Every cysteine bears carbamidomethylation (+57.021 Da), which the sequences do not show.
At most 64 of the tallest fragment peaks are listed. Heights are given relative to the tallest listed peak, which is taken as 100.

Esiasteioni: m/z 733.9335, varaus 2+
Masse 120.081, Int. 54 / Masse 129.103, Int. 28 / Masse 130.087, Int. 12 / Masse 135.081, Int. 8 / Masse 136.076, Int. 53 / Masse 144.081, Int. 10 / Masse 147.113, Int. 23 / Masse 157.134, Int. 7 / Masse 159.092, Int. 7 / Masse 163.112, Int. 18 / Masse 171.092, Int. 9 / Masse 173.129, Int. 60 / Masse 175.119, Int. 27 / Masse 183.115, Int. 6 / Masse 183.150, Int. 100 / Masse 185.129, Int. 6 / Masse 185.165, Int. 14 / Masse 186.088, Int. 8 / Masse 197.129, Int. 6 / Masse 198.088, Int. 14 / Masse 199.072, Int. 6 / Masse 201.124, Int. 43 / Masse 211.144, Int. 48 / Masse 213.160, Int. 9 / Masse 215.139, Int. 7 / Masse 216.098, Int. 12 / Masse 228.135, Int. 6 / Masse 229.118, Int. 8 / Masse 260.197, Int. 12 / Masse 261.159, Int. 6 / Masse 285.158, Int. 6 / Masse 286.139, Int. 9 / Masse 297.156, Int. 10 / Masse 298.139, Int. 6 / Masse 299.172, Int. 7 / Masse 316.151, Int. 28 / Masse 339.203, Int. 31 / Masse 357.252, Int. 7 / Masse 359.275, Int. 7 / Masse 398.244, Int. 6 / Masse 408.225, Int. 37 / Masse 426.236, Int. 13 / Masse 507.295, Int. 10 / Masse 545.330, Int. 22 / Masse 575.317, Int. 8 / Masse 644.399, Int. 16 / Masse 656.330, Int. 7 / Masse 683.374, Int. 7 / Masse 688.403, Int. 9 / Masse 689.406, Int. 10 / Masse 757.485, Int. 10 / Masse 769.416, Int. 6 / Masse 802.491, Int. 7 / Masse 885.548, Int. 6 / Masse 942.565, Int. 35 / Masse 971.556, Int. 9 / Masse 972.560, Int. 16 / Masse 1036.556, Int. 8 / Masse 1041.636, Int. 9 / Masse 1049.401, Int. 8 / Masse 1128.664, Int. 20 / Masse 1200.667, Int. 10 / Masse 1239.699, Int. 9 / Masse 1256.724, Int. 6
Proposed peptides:
1. (+26)-ALQSVGQIVGEVLK (probable, 85%)
Explained intensity: 55%; Cleavages seen: 10 of 13; Protein match: 26S proteasome regulatory subunit 10B (PSMC6, P62333); Taxon: Homo sapiens; Measured neutral mass: 1465.852 Da; Stretches of unproven order: A1-L2, G10-V12
Marked peaks:
147.113 y1
260.197 y2
545.330 y5
644.399 y6
757.485 y7
885.548 y8
942.565 y9
1041.636 y10
1128.664 y11
1256.724 y12
211.144 b2
339.203 b3
426.236 b4
129.103 y1-H2O
130.087 y1-NH3
1239.699 y12-NH3
408.225 b4-H2O
507.295 b5-H2O
183.150 a2
185.165 int IV-CO
186.088 int GQ
198.088 int QS-H2O
201.124 int EV-CO
213.160 int IV
216.098 int QS
229.118 int EV
285.158 int VGQ
286.139 int VGE
299.172 int GQI

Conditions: The sample was obtained from Homo sapiens. Sample conditions: strain: Panc-1; material: pancreatic ductal adenocarcinoma cells; treatment: pull-down with bait Flag-PAI-1; extract: anti-Flag immunoprecipitate. Proteolysis: trypsin. Peptides were fragmented with HCD and the spectra were recorded on Q Exactive Plus.